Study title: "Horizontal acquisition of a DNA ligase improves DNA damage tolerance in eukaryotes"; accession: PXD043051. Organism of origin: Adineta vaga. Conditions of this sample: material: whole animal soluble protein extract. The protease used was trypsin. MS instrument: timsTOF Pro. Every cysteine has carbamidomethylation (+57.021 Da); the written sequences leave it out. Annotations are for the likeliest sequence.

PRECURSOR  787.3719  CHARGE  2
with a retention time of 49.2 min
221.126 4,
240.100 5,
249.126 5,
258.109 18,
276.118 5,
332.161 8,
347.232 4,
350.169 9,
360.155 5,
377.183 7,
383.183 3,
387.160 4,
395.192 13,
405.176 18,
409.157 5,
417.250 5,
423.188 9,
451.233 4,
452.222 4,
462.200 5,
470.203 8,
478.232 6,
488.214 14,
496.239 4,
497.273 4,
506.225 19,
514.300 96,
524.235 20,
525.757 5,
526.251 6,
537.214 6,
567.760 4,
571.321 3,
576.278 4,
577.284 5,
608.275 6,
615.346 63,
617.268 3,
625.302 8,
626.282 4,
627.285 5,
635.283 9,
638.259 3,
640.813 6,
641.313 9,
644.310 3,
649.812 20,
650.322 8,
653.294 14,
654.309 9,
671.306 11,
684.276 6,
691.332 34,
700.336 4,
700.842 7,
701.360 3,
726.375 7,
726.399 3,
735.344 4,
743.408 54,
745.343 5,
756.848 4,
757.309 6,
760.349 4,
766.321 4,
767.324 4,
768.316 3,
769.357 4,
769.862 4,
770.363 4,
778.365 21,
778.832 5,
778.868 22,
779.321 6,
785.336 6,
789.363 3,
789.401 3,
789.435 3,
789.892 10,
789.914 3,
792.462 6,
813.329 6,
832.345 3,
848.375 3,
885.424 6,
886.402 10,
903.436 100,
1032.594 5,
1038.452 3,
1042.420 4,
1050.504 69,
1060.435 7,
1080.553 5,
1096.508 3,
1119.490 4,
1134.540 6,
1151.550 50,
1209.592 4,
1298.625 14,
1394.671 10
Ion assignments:
  221.13 internal TF-CO
  249.13 internal TF
  258.11 b3-H2O
  276.12 b3
  332.16 internal TFT-H2O
  350.17 internal TFT
  395.19 a4
  405.18 b4-H2O
  409.16 internal TFC
  417.25 y3
  423.19 b4
  452.22 y7++
  496.24 a5
  497.27 y4-NH3
  506.23 b5-H2O
  514.30 y4
  524.24 b5
  525.76 y8++
  537.21 internal TFCQ
  567.76 y9-NH3++
  576.28 y9++
  615.35 y5
  640.81 y10-H2O++
  641.31 y10-H2O++ 13C
  649.81 y10++
  653.29 b6-H2O
  671.31 b6
  691.33 y11-H2O++
  700.34 y11++
  726.38 y6-NH3
  735.34 y12-NH3++
  743.41 y6
  778.37 p-H2O++
  778.87 p-NH3++
  813.33 b7-H2O
  885.42 y7-H2O
  886.40 y7-NH3
  903.44 y7
  1042.42 b9-H2O
  1050.50 y8
  1060.44 b9
  1134.54 y9-NH3
  1151.55 y9
  1298.63 y10
Best match: SSTFTFCQTPIER - 0.99
Modifications: only the fixed ones; Molecular formula: C68H104N18O23S; Theoretical neutral mass: 1572.7242 Da; Precursor error: +3.2 ppm